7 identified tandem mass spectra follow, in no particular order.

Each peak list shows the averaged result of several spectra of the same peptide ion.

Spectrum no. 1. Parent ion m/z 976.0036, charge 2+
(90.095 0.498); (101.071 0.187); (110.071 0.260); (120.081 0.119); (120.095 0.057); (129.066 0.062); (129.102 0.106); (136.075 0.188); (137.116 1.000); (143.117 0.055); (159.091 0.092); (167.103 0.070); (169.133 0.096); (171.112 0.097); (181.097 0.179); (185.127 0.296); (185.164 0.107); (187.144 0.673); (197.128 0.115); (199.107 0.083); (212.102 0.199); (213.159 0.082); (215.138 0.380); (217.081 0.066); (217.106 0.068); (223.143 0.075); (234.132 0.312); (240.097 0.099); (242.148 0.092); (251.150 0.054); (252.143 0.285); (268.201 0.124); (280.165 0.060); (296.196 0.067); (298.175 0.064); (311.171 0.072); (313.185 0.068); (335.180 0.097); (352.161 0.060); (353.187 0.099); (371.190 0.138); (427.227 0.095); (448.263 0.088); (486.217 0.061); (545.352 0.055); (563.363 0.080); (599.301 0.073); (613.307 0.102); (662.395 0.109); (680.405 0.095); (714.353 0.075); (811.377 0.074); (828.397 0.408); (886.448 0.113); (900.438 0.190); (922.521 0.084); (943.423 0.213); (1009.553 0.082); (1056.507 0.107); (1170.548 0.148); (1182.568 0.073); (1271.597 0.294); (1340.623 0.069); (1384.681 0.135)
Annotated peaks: 185.127 [y1], 313.185 [y2], 427.227 [y3], 613.307 [y4], 714.353 [y5], 828.397 [y6], 943.423 [y7], 1056.507 [y8], 1170.548 [y9], 1271.597 [y10], 1384.681 [y11], 215.138 [b2], 680.405 [b6], 811.377 [y6-NH3], 197.128 [b2-H2O], 298.175 [b3-H2O], 662.395 [b6-H2O], 187.144 [a2], 335.180 [int TDK[Label:13C(6)15N(2)]-H2O], 353.187 [int TDK[Label:13C(6)15N(2)]], 101.071 [immonium Q], 159.091 [immonium W]
Suggested sequence: TLTDK[Label:13C(6)15N(2)]LTNIDNTWNQR[Label:13C(6)15N(4)]
Estimated probability: 0.99
Elemental formula: C70[13C]12H133N19[15N]6O29
Cleavages seen: 12 of 15

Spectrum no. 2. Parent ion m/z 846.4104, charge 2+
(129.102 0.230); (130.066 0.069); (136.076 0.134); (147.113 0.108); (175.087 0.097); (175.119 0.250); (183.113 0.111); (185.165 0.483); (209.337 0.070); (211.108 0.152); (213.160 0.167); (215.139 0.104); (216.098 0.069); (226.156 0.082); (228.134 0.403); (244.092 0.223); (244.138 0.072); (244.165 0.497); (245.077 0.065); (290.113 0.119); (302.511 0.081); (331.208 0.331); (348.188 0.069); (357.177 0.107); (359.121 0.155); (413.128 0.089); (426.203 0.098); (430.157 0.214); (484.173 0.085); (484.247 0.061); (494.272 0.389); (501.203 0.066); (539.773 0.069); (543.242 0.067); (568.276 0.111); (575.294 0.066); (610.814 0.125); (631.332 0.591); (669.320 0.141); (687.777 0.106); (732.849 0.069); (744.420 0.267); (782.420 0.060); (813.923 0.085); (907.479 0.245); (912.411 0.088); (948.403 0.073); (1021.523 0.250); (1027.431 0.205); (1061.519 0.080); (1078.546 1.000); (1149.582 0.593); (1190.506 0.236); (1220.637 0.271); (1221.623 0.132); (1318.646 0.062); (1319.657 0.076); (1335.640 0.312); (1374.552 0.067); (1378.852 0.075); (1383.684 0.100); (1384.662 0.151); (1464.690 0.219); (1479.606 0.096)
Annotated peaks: 175.119 [y1], 331.208 [y3], 494.272 [y4], 631.332 [y5], 744.420 [y6], 907.479 [y7], 1021.523 [y8], 1078.546 [y9], 539.773 [y9++], 1149.582 [y10], 575.294 [y10++], 610.814 [y11++], 1335.640 [y12], 1464.690 [y13], 732.849 [y13++], 228.134 [b2], 357.177 [b3], 543.242 [b5], 948.403 [b9], 211.108 [b2-NH3], 216.098 [int NE-CO], 244.092 [int NE], 245.077 [int ED], 359.121 [int NED], 430.157 [int NEDA], 136.076 [immonium Y]
Suggested sequence: INEDAAGNYIHYGVR
Estimated probability: 0.99
Elemental formula: C74H110N22O24
Cleavages seen: 12 of 14

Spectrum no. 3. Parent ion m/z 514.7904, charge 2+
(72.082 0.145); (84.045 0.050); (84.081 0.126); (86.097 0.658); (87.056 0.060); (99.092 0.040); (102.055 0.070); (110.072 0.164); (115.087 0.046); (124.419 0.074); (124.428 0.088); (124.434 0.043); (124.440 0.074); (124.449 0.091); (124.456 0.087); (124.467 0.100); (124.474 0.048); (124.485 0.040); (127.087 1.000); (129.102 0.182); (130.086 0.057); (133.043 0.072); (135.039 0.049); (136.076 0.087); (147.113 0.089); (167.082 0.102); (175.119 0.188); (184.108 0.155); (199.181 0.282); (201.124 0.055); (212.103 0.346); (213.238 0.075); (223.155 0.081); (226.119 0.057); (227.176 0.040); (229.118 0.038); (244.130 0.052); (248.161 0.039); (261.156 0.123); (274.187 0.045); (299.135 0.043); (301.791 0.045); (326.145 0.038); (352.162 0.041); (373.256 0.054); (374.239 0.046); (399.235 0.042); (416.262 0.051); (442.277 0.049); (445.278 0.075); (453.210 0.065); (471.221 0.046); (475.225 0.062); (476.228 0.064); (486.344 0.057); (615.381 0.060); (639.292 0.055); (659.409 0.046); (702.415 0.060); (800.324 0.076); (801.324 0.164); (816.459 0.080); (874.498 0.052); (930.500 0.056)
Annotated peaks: 147.113 [y1], 261.156 [y2], 374.239 [y3], 445.278 [y4], 659.409 [y6], 874.498 [y9], 212.103 [b2], 299.135 [b3], 471.221 [b5], 129.102 [y1-H2O], 130.086 [y1-NH3], 244.130 [y2-NH3], 352.162 [b4-H2O], 453.210 [b5-H2O], 127.087 [a1], 184.108 [a2], 84.081 [immonium K-NH3], 86.097 [immonium L/I], 87.056 [immonium N]
Suggested sequence: [Carbamidomethyl]-PGSATIALNK
Estimated probability: 0.99
Elemental formula: C44H77N13O15
Cleavages seen: 9 of 9

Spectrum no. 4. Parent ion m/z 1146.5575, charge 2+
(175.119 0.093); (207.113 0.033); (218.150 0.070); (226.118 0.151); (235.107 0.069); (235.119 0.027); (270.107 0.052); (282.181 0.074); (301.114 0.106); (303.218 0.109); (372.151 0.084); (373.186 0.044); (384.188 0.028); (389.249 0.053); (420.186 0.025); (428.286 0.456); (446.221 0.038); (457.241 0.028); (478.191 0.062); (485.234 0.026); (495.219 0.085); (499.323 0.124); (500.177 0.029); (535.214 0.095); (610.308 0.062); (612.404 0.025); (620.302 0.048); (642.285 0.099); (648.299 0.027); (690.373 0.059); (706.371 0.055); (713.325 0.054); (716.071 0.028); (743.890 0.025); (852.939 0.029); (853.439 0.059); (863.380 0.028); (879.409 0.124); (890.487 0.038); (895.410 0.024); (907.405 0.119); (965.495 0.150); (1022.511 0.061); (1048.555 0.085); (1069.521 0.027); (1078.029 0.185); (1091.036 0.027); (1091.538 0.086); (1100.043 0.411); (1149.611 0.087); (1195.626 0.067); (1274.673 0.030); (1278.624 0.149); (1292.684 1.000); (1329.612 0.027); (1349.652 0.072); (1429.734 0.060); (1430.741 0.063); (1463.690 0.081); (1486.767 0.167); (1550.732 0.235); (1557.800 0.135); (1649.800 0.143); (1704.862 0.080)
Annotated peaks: 175.119 [y1], 389.249 [y3], 690.373 [y6], 890.487 [y8], 1048.555 [y10], 1195.626 [y11], 1292.684 [y12], 1429.734 [y13], 1486.767 [y14], 743.890 [y14++], 1557.800 [y15], 1704.862 [y16], 852.939 [y16++], 965.495 [y18++], 1022.511 [y19++], 863.380 [b8], 1274.673 [y12-H2O], 706.371 [y13-H2O++], 642.285 [b12-H2O++], 879.409 [b17-NH3++], 373.186 [int PQF], 853.439 [y16++ M+1], 1430.741 [y13 M+1]
Suggested sequence: M[Oxidation]TNPQFAGHPFGTTVTAETLR
Estimated probability: 0.99
Elemental formula: C100H154N28O32S
Cleavages seen: 13 of 20

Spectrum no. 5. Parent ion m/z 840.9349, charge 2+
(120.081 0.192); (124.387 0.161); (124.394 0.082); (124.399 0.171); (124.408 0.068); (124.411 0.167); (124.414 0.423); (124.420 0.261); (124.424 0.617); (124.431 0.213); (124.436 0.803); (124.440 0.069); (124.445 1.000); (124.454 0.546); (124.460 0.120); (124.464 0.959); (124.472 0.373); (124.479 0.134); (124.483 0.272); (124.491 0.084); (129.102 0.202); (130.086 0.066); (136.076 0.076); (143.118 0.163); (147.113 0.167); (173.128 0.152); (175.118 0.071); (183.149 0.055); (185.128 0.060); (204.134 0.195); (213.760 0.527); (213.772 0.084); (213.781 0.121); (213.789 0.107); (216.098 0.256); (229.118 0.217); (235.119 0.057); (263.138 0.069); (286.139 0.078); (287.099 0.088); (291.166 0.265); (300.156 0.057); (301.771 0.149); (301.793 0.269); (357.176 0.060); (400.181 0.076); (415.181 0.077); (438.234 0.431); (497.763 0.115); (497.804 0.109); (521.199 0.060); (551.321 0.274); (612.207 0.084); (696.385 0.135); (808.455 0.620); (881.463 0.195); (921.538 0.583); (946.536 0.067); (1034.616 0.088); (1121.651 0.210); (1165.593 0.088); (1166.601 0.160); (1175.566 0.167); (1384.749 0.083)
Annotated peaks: 147.113 [y1], 204.134 [y2], 291.166 [y3], 438.234 [y4], 551.321 [y5], 808.455 [y8], 921.538 [y9], 1034.616 [y10], 1121.651 [y11], 229.118 [b2], 286.139 [b3], 400.181 [b4], 129.102 [y1-H2O], 130.086 [y1-NH3], 287.099 [int N[Deamidated]GN], 120.081 [immonium F]
Suggested sequence: IN[Deamidated]GNC[Carbamidomethyl]SIIGTVIFSGK
Estimated probability: 0.99
Elemental formula: C73H121N19O24S
Cleavages seen: 12 of 15

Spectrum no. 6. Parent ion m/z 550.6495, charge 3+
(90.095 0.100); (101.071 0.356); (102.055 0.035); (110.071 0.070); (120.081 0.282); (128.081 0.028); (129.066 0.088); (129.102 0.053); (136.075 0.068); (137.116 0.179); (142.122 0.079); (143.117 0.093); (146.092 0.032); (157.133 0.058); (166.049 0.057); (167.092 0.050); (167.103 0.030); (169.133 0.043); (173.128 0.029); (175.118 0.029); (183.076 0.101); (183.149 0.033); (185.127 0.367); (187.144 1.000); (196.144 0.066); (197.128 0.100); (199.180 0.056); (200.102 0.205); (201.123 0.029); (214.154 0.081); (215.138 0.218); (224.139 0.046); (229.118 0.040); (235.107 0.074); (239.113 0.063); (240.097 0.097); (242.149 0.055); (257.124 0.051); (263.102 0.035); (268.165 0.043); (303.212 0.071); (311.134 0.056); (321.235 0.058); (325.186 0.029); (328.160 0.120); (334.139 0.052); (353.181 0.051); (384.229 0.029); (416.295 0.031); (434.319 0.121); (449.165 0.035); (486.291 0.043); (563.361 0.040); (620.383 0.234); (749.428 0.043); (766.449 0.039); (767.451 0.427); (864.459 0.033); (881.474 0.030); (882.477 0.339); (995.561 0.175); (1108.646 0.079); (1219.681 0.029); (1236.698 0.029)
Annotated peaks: 185.127 [y1], 321.235 [y2], 434.319 [y3], 563.361 [y4], 620.383 [y5], 767.451 [y6], 384.229 [y6++], 882.477 [y7], 995.561 [y8], 1108.646 [y9], 1236.698 [y10], 215.138 [b2], 864.459 [y7-H2O], 1219.681 [y10-NH3], 197.128 [b2-H2O], 268.165 [b3-H2O], 187.144 [a2], 200.102 [int AQ], 201.123 [int ID-CO], 214.154 [int QL-CO], 229.118 [int ID], 235.107 [int DF-CO], 242.149 [int QL], 257.124 [int QQ], 263.102 [int DF], 328.160 [int AQQ], 334.139 [int FGE], 449.165 [int DFGE], 101.071 [immonium Q], 102.055 [immonium E], 120.081 [immonium F]
Suggested sequence: TLAQQLIDFGEIK[Label:13C(6)15N(2)]R[Label:13C(6)15N(4)]
Estimated probability: 0.99
Elemental formula: C61[13C]12H122N14[15N]6O22
Cleavages seen: 11 of 13

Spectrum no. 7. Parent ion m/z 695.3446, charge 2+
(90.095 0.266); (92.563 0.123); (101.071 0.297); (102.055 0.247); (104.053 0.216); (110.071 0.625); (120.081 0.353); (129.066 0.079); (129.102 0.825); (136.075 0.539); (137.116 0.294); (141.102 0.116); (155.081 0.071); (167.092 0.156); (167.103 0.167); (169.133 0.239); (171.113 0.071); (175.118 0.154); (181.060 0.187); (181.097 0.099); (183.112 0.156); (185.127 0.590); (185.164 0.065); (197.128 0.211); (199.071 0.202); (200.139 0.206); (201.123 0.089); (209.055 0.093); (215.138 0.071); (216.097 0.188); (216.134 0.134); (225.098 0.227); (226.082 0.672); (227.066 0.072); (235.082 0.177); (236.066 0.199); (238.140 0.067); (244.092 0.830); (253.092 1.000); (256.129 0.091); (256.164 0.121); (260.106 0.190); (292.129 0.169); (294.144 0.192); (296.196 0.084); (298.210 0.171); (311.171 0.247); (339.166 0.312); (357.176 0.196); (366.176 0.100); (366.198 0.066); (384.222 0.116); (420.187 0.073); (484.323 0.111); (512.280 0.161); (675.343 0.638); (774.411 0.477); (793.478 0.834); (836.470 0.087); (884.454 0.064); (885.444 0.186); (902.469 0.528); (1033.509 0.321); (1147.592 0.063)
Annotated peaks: 185.127 [y1], 256.164 [y2], 384.222 [y3], 512.280 [y4], 675.343 [y5], 774.411 [y6], 902.469 [y7], 1033.509 [y8], 244.092 [b2], 357.176 [b3], 885.444 [y7-NH3], 226.082 [b2-H2O], 227.066 [b2-NH3], 339.166 [b3-H2O], 102.055 [a1], 216.097 [a2], 260.106 [int MQ], 292.129 [int YQ], 420.187 [int YQQ], 101.071 [immonium Q], 104.053 [immonium M], 136.075 [immonium Y]
Suggested sequence: ENLMQVYQQAR[Label:13C(6)15N(4)]
Estimated probability: 0.99
Elemental formula: C52[13C]6H94N14[15N]4O19S
Cleavages seen: 9 of 10

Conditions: Sample: Escherichia coli. How were the ions fragmented? By HCD.